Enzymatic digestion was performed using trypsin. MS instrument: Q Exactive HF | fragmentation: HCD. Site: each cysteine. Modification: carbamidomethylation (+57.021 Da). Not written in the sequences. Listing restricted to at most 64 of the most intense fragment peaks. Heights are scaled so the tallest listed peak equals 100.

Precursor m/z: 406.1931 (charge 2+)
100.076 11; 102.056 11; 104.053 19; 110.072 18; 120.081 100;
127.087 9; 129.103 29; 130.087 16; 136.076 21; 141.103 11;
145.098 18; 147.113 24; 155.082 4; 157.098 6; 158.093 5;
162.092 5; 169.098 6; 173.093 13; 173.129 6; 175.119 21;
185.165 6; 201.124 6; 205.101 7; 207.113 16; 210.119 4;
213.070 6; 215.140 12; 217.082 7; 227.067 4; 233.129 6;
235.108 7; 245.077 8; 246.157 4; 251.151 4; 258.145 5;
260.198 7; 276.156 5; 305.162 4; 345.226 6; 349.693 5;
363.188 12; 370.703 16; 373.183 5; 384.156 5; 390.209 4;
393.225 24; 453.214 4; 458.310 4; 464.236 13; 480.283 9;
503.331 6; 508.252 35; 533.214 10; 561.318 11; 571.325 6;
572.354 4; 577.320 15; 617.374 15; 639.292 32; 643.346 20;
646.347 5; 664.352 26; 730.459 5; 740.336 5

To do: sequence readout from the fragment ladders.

The precursor has m/z 406.1931 and charge 2+, which gives a neutral mass of 810.372 Da.

y ladder, starting at 19.018 for water plus a proton, read from the C-terminus:
y1 175.119: +156.101 = R
y3 393.225: +218.106 = a gap (could be A + F, in either order)
y4 508.252: +115.027 = D
y5 639.292: +131.040 = M
y6 740.336: +101.044 = T
Interval from the last y ion to the full peptide (MH+): 71.04 = A

From these steps alone: ATMD[gap 218.106]R.

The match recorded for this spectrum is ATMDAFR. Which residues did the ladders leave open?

- AF: calculated 218.106, observed 218.106
Whole peptide: calculated 810.369 Da, measured 810.372.

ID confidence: 98%
Fragment matches:
ion	m/z
y1+ +R	175.119
y3+ +AF	393.225
y4+ +D	508.252
y5+ +M	639.292
y6+ +T	740.336
b2+ +AT	173.093
y1-NH3+	158.093
y2-NH3+	305.162
b2-H2O+	155.082
a2+	145.098
imm(M)	104.053
imm(F)	120.081